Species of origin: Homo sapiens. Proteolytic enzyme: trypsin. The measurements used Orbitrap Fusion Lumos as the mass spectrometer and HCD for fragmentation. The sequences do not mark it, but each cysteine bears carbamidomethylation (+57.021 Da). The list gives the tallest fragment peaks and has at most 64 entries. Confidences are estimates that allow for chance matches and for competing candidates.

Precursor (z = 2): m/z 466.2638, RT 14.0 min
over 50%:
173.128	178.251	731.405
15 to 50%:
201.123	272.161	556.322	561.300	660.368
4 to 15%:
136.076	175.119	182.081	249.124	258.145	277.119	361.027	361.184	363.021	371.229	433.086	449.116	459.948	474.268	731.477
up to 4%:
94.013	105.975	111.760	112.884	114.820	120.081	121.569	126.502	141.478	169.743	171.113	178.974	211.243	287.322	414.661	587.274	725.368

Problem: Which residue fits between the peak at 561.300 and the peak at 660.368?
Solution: A residue mass of 99.068, that of valine (V), matches the observed gap of 99.068.

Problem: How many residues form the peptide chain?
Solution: 9 residues long.

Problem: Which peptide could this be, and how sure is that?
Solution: SLAVSLGER [99%]

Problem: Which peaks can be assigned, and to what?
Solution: 171.113 is AV internal, 173.128 is a2, 175.119 is y1, 201.123 is b2, 258.145 is AVS internal, 272.161 is b3, 361.184 is y3, 371.229 is b4, 474.268 is y4, 561.300 is y5, 660.368 is y6, 731.405 is y7

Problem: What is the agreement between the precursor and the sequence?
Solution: The error is -0.4 ppm relative to the theoretical m/z of 466.2640.

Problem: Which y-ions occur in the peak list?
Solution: y1, y3, y4, y5, y6 and y7.